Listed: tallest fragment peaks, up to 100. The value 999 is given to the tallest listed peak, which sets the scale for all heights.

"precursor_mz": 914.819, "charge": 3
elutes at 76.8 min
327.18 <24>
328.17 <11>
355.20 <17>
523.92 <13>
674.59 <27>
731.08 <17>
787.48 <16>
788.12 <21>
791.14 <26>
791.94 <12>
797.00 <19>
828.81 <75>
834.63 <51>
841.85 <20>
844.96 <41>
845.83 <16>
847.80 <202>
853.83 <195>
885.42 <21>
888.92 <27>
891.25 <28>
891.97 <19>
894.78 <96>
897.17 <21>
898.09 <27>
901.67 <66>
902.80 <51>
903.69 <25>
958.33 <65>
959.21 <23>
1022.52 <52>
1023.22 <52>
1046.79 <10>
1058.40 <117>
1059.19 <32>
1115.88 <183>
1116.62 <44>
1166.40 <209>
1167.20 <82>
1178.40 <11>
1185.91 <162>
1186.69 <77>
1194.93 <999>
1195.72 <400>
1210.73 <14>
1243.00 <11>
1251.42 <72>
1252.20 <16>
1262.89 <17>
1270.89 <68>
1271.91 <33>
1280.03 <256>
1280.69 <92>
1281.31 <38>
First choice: ALGIGTDAEIIDLLGEDERLSATLEK
Assignment confidence: near certain
Modified residues: none
Monoisotopic mass: 2741.4335 Da
Intensity explained: 63%
Bond coverage: 12 of 25
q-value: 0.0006
Protein match: DNA-directed RNA polymerase subunit beta (rpoB, Q18CF1)
Position in protein: 197-222
Species: Clostridioides difficile
Residues whose order the peaks leave open: D12-L14, G15-K26
Peaks accounted for:
mz,ion
1194.93,y22++
1280.03,y24++
1166.40,y21++
847.80,y24-H2O+++ or y24-NH3+++
853.83,y24+++
1115.88,y20++
1185.91,y22-H2O++ or y22-NH3++
1058.40,y19++
1251.42,y23++
901.67,y16++
958.33,y17++
1022.52,y18++
834.63,y23+++
844.96,y15++
891.25,y25+++
674.59,y12++

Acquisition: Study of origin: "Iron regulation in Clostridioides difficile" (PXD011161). The sample was taken from Clostridioides difficile 050-P50-2011. Sample conditions: material: cells (cytoplasmic proteome); genotype: wild type; treatment: low iron; dose: 0.2 µM iron; time: exponential growth phase; medium: Clostridium difficile minimal medium (CDMM). Digest: trypsin. The instrument in this experiment was LTQ Orbitrap Elite; ions were fragmented by CID. Fragment m/z values are accurate only to about 0.5.